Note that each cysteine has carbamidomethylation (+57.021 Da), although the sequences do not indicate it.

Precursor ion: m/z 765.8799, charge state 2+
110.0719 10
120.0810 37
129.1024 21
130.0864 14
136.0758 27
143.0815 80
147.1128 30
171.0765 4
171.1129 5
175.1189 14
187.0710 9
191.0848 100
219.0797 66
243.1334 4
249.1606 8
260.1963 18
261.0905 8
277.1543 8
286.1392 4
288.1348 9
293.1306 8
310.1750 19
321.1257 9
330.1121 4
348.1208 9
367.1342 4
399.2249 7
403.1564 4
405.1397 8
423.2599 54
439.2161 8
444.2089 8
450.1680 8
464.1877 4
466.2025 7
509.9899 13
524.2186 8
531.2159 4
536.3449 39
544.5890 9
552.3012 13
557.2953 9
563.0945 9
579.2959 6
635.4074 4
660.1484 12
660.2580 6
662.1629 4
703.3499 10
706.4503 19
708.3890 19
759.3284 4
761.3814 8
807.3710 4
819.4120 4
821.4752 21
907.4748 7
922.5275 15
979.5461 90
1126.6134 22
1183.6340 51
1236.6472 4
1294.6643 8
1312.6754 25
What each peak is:
| m/z | ion |
|---|---|
| 147.11 | y1 +K |
| 260.20 | y2 +L |
| 423.26 | y3 +Y |
| 536.34 | y4 +I |
| 635.41 | y5 +V |
| 706.45 | y6 +A |
| 821.48 | y7 +D |
| 922.53 | y8 +T |
| 979.55 | y9 +G |
| 1126.61 | y10 +F |
| 1183.63 | y11 +G |
| 1312.68 | y12 +E |
| 219.08 | b2 +SM |
| 348.12 | b3 +E |
| 405.14 | b4 +G |
| 129.10 | y1-H2O |
| 130.09 | y1-NH3 |
| 1294.66 | y12-H2O |
| 330.11 | b3-H2O |
| 191.08 | a2 |
| 171.11 | internal-AV |
| 187.07 | internal-EG |
| 249.16 | internal-IY-CO |
| 261.09 | internal-ME |
| 277.15 | internal-IY |
| 286.14 | internal-DAV |
| 399.22 | internal-DAVI |
| 120.08 | immonium F |
| 136.08 | immonium Y |
Suggested sequence: SMEGFGTDAVIYLK
Est. probability: 0.99
Modified residues: none; Formula: C69H107N15O22S; Calculated mass: 1529.7436 Da; Precursor error: +1.1 ppm; Share of listed intensity explained: 67%; Bond coverage: 12 of 13; From protein: [Pyruvate dehydrogenase (acetyl-transferring)] kinase isozyme 2, mitochondrial (PDK2, Q15119); Location: 348-361; Measured neutral mass: 1529.745 Da

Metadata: The sample derives from Homo sapiens. Fragmentation method: HCD.